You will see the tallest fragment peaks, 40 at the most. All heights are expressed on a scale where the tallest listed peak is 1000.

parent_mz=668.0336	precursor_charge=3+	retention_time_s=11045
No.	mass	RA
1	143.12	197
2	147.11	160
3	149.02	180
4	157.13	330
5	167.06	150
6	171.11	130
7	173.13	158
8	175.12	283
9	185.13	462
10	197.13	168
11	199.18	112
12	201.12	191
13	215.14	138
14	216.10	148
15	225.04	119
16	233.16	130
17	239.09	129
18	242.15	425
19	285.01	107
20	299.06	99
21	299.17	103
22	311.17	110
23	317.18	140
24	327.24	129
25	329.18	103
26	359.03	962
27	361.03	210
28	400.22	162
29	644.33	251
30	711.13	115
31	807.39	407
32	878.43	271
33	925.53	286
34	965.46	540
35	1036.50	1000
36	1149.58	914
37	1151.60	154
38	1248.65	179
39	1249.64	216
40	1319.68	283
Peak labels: 1036.50 (y10), 1149.58 (y11), 965.46 (y9), 185.13 (b2), 242.15 (b3), 807.39 (y7), 157.13 (a2), 1319.68 (y13), 175.12 (y1), 878.43 (y8), 644.33 (y6), 143.12 (internal GL-CO), 201.12 (internal LS), 1248.65 (y12), 173.13 (internal LS-CO), 216.10 (internal SGA), 171.11 (internal GL), 329.18 (internal AGLS)
Ranked matches:
1. LAGLSGALAVIASAYGAHGFR (98%)
Modified residues: none
Molecular formula: C91H144N26O25
Monoisotopic mass: 2001.0796 Da
Precursor mass error: -0.3 ppm
Intensity explained: 61%
Bonds covered: 11 of 20
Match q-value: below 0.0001
Neutral mass: 2001.079 Da
Order not shown by the fragments: L1-A2, L4-L8, G16-F20

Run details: In terms of species, the sample is from Schistosoma mansoni. Conditions of this sample: material: male head; time: adult, 45 days after mouse infection; sex: male. Proteins were proteolysed with trypsin.